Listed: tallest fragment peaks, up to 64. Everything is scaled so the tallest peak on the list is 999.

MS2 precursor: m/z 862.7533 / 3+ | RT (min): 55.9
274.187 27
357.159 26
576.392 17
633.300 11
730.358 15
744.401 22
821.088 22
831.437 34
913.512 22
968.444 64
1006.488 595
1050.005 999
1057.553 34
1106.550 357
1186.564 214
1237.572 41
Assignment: ITC[Carbamidomethyl]ISPTSATIALGSEMSGGIQDVR, carrying a sodium ion in place of a proton (+21.982 Da) at an undetermined site (0.40) / something unlisted (0.60)
Precursor neutral mass: 2585.238 Da
Annotation: 274.187 is y2+, 744.401 is y7+, 831.437 is y8+, 1006.488 is y20++, 1050.005 is y21++, 1106.550 is y22++, 1186.564 is y23++, 357.159 is b3-H2O+

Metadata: The enzyme used for digestion was trypsin. Instrument | Q Exactive.